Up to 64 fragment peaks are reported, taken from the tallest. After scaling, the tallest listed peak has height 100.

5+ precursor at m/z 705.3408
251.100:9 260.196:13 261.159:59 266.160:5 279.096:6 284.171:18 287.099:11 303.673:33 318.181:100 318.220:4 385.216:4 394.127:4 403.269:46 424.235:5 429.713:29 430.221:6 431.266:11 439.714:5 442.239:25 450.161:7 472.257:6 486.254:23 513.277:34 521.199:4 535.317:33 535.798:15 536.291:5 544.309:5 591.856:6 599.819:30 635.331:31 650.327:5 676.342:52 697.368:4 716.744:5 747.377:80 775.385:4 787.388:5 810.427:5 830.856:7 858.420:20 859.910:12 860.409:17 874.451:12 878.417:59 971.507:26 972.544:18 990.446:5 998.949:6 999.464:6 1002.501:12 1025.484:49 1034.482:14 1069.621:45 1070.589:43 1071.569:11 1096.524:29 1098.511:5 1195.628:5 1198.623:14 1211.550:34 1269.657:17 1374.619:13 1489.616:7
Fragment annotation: 251.100 internal DY-CO; 261.159 b2; 266.160 y2-H2O; 279.096 internal DY; 284.171 y2; 287.099 internal GND; 318.181 b3; 385.216 y3; 394.127 internal DYD; 403.269 a4; 424.235 y4-H2O; 431.266 b4; 439.714 y8 2+; 442.239 y4; 450.161 internal YGND; 513.277 y5; 676.342 y6; 747.377 y7; 830.856 y15 2+; 860.409 y8-H2O; 878.417 y8; 1025.484 y9; 1096.524 y10; 1211.550 y11; 1374.619 y12
Top candidate: LFGIPVSGTHAHALVQAYGNDYDAFMAYAGTHK (prob. 0.99)
Theoretical neutral mass: 3521.6827 Da
Precursor mass error: -4.3 ppm
Bonds covered: 15 of 32
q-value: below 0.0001
Protein match: Nicotinate phosphoribosyltransferase (IGS65_005590, A0AAX1K0Z5)
Position in protein: 190-222

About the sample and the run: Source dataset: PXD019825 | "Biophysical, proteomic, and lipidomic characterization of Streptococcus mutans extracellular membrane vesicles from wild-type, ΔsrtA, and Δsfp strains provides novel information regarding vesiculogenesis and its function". Source organism: Streptococcus mutans serotype C. Sample conditions: material: cytoplasmic membrane; medium: Terleckyj defined medium; genotype: wild type. The digesting enzyme was trypsin. The spectra were recorded on Q Exactive HF.